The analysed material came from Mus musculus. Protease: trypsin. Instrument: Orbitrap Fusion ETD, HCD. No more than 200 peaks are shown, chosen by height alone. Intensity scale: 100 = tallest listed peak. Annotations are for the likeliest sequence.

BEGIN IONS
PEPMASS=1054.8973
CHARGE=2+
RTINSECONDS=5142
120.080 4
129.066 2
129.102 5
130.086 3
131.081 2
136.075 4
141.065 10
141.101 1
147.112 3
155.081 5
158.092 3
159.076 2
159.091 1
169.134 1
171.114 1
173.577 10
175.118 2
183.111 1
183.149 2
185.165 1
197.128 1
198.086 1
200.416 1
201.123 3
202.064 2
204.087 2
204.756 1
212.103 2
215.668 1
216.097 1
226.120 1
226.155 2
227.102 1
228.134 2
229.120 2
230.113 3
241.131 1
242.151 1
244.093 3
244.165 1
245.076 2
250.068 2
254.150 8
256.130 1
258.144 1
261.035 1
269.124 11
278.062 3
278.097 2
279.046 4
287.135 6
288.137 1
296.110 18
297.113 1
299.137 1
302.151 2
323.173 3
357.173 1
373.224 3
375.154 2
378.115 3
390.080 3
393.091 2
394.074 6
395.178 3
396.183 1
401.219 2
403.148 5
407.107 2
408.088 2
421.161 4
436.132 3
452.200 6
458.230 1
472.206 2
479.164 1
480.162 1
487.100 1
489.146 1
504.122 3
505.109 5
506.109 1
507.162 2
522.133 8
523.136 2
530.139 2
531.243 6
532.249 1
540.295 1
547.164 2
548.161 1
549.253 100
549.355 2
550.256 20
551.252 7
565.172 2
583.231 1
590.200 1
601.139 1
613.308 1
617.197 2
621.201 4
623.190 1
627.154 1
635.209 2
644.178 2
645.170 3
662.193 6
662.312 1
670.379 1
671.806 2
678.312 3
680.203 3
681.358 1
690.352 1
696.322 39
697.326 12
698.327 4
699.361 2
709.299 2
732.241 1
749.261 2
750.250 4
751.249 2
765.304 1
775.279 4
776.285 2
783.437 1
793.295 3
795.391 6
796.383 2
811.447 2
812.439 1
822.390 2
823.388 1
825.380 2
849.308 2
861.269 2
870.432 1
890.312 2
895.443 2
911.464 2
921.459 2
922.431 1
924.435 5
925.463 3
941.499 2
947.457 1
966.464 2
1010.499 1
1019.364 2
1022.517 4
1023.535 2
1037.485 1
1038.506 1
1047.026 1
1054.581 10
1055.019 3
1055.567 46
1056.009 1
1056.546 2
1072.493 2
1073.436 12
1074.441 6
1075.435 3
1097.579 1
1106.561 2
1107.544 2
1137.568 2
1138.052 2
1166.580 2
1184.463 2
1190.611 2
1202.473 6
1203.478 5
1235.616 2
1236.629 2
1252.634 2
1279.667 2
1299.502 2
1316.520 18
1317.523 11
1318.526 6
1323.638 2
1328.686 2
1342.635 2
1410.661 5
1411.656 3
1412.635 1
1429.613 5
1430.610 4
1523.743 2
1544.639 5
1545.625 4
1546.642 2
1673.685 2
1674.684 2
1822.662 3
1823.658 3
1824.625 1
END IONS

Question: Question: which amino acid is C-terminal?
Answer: Lysine, i.e. K.

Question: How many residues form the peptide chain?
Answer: 18 amino acid residues.

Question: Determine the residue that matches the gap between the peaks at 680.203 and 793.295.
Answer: Difference 113.092, in line with leucine or isoleucine (L/I) (residue mass 113.084).

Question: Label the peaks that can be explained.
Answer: 147.11 is y(1), 296.11 is y(2), 395.18 is y(3), 452.20 is y(4), 549.25 is y(5), 696.32 is y(6), 795.39 is y(7), 924.44 is y(8), 1073.44 is y(9), 1202.47 is y(10), 1316.52 is y(11), 1429.61 is y(12), 1544.64 is y(13), 1673.69 is y(14), 1822.66 is y(15), 159.08 is b(2), 287.14 is b(3), 436.13 is b(4), 565.17 is b(5), 680.20 is b(6), 793.30 is b(7), 129.10 is y(1)-H2O, 130.09 is y(1)-NH3, 278.10 is y(2)-H2O, 1184.46 is y(10)-H2O, 1299.50 is y(11)-NH3, 141.07 is b(2)-H2O, 269.12 is b(3)-H2O, 547.16 is b(5)-H2O, 662.19 is b(6)-H2O, 775.28 is b(7)-H2O, 890.31 is b(8)-NH3, 131.08 is a(2), 155.08 is int(PG), 201.12 is int(DI-CO), 212.10 is int(TQ-H2O), 216.10 is int(NE-CO), 228.13 is int(IN), 229.12 is int(DI), 230.11 is int(TQ), 244.09 is int(NE), 245.08 is int(ED), 250.07 is int(QC[Methylthio]-CO), 254.15 is int(PGV), 261.04 is int(C[Methylthio]E-H2O), 278.06 is int(QC[Methylthio]), 279.05 is int(C[Methylthio]E), 302.15 is int(FPG), 378.12 is int(C[Methylthio]EV), 390.08 is int(EC[Methylthio]E-H2O), 393.09 is int(NEC[Methylthio]), 394.07 is int(C[Methylthio]ED), 401.22 is int(VFPG), 403.15 is int(PGVC[Methylthio]), 407.11 is int(QC[Methylthio]E), 408.09 is int(EC[Methylthio]E), 472.21 is int(EDIN), 507.16 is int(C[Methylthio]EDI), 522.13 is int(QC[Methylthio]ED), 120.08 is immonium F, 288.14 is b(3) isotope, 297.11 is y(2) isotope, 396.18 is y(3) isotope, 523.14 is int(QC[Methylthio]ED) isotope, 550.26 is y(5) isotope, 697.33 is y(6) isotope, 698.33 is y(6) 2nd isotope, 776.29 is b(7)-H2O isotope, 1074.44 is y(9) isotope, 1075.44 is y(9) 2nd isotope, 1203.48 is y(10) isotope, 1317.52 is y(11) isotope, 1318.53 is y(11) 2nd isotope, 1430.61 is y(12) isotope, 1674.68 is y(14) isotope, 1823.66 is y(15) isotope

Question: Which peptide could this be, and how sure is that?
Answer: GTQC[Methylthio]EDINEC[Methylthio]EVFPGVC[Methylthio]K, 99%